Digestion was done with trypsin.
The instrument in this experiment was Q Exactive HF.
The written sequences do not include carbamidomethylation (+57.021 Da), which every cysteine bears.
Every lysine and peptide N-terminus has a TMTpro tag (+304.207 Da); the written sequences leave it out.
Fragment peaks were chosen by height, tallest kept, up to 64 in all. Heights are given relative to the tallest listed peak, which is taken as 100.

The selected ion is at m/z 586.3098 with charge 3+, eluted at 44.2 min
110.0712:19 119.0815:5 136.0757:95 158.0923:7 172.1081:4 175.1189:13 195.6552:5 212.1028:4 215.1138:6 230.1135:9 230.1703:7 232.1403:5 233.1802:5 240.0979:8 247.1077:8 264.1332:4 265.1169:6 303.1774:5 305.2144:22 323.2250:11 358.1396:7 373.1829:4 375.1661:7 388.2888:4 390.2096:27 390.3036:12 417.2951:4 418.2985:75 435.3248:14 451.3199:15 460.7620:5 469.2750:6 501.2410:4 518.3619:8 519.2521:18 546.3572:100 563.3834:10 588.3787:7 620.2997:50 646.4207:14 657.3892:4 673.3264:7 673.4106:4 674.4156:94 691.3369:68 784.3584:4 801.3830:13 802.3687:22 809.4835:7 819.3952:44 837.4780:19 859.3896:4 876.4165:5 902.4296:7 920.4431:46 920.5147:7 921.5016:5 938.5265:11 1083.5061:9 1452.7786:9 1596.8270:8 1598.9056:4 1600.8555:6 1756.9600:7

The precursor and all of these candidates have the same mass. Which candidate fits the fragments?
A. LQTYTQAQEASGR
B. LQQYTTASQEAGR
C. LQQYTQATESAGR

Which one? C, LQQYTQATESAGR.

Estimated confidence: confident, 99%
Annotation:
  546.3572 b2
  136.0757 imm Y
  674.4156 b3
  418.2985 b1
  691.3369 y7
  620.2997 y6
  920.4431 y9
  819.3952 y8
  390.2096 y4
  802.3687 y8-NH3
  305.2144 whole tag
  837.4780 b4
  519.2521 y5
  646.4207 a3
  801.3830 y8-H2O
  175.1189 y1
  390.3036 a1
  938.5265 b5
  1083.5061 y10
  230.1135 int(TQ)
  518.3619 a2
  247.1077 int(YT-H2O)
  809.4835 a4
  902.4296 y9-H2O
  673.3264 y7-H2O
  158.0923 y1-NH3
  920.5147 b5-H2O
  215.1138 y2-NH3
  265.1169 int(YT)
  303.1774 y3
  232.1403 y2
  921.5016 b5-NH3
  657.3892 b3-NH3
  373.1829 y4-NH3
  501.2410 y5-H2O
  212.1028 int(TQ-H2O)